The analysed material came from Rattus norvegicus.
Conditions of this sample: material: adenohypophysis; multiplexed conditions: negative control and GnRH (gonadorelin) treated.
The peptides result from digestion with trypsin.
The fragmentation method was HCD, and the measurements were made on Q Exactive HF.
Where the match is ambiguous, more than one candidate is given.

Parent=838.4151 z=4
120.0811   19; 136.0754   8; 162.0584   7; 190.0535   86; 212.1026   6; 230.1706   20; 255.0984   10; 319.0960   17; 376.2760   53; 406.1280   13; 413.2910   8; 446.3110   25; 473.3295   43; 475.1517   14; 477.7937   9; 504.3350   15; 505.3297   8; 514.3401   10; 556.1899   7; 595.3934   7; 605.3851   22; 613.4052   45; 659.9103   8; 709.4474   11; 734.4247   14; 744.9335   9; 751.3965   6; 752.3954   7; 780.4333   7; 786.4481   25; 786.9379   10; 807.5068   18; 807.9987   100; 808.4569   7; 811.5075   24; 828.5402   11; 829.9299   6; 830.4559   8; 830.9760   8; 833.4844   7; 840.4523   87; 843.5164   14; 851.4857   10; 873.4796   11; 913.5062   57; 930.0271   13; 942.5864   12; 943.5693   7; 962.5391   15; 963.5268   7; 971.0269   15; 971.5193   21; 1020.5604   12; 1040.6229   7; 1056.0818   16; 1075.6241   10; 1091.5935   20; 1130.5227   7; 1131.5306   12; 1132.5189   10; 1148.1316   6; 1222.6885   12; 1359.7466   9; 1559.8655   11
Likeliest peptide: [+42.0106]-M[+15.9949]ESSSSSSGSALAAVDPQLQHFIEVETQK[+229.1629] (near certain)
Mods: acetylation on the N-terminus, oxidation on M1 and a TMT 6/10/11-plex tag on K29
Molecular formula: C139[13C]4H229N36[15N]O53S
Bond coverage: 17 of 28
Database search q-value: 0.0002
Organism: Rattus norvegicus
Stretches of unproven order: S4-A11, P17-Q20, E24-V25
Annotated peaks:
* 376.28 = y1
* 504.34 = y2
* 605.39 = y3
* 734.42 = y4
* 962.54 = y6
* 1075.62 = y7
* 1222.69 = y8
* 1359.75 = y9
* 913.51 = y13++
* 971.03 = y14++
* 1020.56 = y15++
* 1056.08 = y16++
* 1091.59 = y17++
* 1148.13 = y18++
* 190.05 = b1
* 319.10 = b2
* 406.13 = b3
* 255.10 = b2-CH4SO
* 475.15 = b4-H2O
* 162.06 = a1
* 120.08 = immonium F
* 230.17 = intact tag